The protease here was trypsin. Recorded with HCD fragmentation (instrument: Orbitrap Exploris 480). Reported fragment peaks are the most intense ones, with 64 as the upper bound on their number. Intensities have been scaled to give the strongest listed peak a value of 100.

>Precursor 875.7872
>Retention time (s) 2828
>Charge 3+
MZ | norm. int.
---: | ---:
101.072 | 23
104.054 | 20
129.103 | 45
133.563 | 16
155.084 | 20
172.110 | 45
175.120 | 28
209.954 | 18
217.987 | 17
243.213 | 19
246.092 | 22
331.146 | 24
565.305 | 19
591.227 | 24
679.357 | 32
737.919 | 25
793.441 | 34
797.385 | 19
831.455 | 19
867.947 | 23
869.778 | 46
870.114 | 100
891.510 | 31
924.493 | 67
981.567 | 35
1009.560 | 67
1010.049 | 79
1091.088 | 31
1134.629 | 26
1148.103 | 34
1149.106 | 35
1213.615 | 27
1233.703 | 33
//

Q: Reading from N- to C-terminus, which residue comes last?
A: Arginine, symbol R.

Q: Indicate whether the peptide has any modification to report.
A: No, none to report.

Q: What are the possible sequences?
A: QAMNYGINMQQIVDKVLNGYAVR (99%)

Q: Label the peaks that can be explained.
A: [(101.072, "a1"), (104.054, "M immonium"), (172.110, "a2"), (175.120, "y1"), (246.092, "int(MN)"), (331.146, "b3"), (565.305, "y5"), (591.227, "b5-NH3"), (679.357, "y6"), (737.919, "y13++"), (793.441, "y14-NH3++"), (869.778, "prec-H2O+++"), (870.114, "prec-NH3+++"), (891.510, "y8"), (924.493, "y16++"), (1009.560, "y18++"), (1091.088, "y19++"), (1134.629, "y10"), (1148.103, "y20++"), (1213.615, "y21++"), (1233.703, "y11")]

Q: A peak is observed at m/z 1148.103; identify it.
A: That peak, m/z 1148.103, is y20++: the last 20 residues (NYGINMQQIVDKVLNGYAVR), charge 2+.

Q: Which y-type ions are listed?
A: y1, y5, y6, y8, y10, y11, y13, y16, y18, y19, y20 and y21.